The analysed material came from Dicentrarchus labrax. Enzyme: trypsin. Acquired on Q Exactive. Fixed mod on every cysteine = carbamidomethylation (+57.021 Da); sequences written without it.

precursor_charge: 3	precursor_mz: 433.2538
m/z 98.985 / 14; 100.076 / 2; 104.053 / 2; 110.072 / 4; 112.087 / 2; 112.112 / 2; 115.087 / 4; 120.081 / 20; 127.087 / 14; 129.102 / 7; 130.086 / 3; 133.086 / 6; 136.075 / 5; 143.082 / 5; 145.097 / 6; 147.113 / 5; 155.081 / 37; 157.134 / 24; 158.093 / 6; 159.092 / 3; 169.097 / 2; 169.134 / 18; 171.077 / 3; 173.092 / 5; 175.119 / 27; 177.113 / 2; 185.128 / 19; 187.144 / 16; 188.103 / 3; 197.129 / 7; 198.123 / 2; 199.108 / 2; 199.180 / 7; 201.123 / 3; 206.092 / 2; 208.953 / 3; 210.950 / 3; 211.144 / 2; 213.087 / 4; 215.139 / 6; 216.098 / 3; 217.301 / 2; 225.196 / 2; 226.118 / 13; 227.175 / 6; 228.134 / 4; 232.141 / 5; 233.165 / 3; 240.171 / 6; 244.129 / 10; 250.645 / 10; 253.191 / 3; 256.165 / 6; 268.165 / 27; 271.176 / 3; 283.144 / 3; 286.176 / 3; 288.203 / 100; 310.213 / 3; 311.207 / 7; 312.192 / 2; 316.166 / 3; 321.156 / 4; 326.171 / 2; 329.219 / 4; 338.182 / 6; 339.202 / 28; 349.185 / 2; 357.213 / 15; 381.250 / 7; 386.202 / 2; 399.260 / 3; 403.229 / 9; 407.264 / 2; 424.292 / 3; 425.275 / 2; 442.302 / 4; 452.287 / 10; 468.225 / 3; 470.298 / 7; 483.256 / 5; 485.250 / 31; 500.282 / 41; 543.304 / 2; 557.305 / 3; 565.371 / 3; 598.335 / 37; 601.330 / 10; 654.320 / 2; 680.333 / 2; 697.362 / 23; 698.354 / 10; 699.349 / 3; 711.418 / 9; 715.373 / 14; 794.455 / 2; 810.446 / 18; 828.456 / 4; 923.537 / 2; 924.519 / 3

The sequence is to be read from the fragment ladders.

From precursor m/z 433.2538 and charge 3+, the neutral mass comes to 1296.740 Da.

Starting from water plus a proton (19.018), the y series reads from the C-terminus:
y1 175.119: +156.101 = R
y2 288.203: +113.084 = L/I
y3 403.229: +115.026 = D
y4 500.282: +97.053 = P
y5 601.330: +101.048 = T
y6 715.373: +114.043 = N
y7 828.456: +113.083 = L/I
Intact peptide (MH+) less the final y ion: 469.29 = a gap that this step does not resolve

b series (read from the N-terminus; start 1.007, a proton):
b2 185.128: +184.121 = a gap that could be A + L/I
b3 256.165: +71.037 = A
b4 357.213: +101.048 = T
b5 470.298: +113.085 = L/I

Result: {184.121}ATLLNTPDLR, incomplete where a mass is shown. Any L could be I.

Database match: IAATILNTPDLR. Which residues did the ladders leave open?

Gap 184.121 -> IA (184.121)
Calculated mass 1296.740 Da; observed 1296.740 Da.

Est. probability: 99%
Peak annotations: 175.119 (y1), 288.203 (y2), 403.229 (y3), 500.282 (y4), 250.645 (y4++), 601.330 (y5), 715.373 (y6), 828.456 (y7), 185.128 (b2), 256.165 (b3), 357.213 (b4), 470.298 (b5), 158.093 (y1-NH3), 271.176 (y2-NH3), 386.202 (y3-NH3), 483.256 (y4-NH3), 697.362 (y6-H2O), 349.185 (y6-H2O++), 810.446 (y7-H2O), 923.537 (y8-H2O), 924.519 (y8-NH3), 339.202 (b4-H2O), 452.287 (b5-H2O), 565.371 (b6-H2O), 157.134 (a2), 329.219 (a4), 442.302 (a5), 115.087 (internal AA-CO), 143.082 (internal AA), 145.097 (internal AT-CO), 155.081 (internal AT-H2O), 173.092 (internal AT), 187.144 (internal TI-CO), 188.103 (internal NT-CO), 197.129 (internal TI-H2O), 199.108 (internal TP), 199.180 (internal IL-CO), 213.087 (internal PD), 215.139 (internal TI), 216.098 (internal NT), 226.118 (internal AAT-H2O), 227.175 (internal IL), 228.134 (internal LN), 244.129 (internal AAT), 268.165 (internal ATI-H2O), 286.176 (internal ATI), 326.171 (internal PDL), 399.260 (internal ATIL), 112.087 (imm. R-NH3)